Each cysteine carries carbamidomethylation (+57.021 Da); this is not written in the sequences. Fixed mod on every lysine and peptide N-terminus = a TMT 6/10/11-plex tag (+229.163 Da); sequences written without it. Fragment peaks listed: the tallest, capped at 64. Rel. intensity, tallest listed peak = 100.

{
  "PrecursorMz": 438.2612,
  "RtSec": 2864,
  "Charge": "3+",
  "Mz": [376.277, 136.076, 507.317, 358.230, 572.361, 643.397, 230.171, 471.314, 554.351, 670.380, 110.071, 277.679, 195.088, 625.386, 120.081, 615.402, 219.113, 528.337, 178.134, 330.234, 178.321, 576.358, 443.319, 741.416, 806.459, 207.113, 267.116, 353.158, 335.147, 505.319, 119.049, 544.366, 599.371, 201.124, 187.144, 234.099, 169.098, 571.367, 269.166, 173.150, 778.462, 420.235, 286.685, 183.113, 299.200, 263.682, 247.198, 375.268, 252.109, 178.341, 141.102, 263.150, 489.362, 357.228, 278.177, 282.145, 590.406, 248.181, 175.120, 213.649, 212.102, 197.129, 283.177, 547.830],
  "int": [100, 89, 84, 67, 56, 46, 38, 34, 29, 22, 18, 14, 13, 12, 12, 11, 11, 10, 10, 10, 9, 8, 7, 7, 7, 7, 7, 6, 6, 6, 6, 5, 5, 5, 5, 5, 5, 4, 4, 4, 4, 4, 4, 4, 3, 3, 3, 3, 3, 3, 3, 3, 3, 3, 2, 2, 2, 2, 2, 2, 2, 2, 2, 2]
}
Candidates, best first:
* QLTAYMK, probability 99%
Elemental formula: C54[13C]8H103N11[15N]2O15S | Error: -0.7 ppm | Taxon: Homo sapiens | Residues the ladder does not order: none
Matched peaks:
376.277 y1 +K
507.317 y2 +M
670.380 y3 +Y
741.416 y4 +A
358.230 b1 +Q
471.314 b2 +L
572.361 b3 +T
643.397 b4 +A
806.459 b5 +Y
554.351 b3-18
625.386 b4-18
330.234 a1
443.319 a2
544.366 a3
615.402 a4
778.462 a5
136.076 Y immonium
230.171 tag ion

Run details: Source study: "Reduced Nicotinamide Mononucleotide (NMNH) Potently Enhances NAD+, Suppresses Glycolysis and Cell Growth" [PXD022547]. Sample: Homo sapiens. Experimental condition: material: cultured cells. The protease here was trypsin. Mass spectrometer: Orbitrap Fusion Lumos. Fragmentation method: HCD.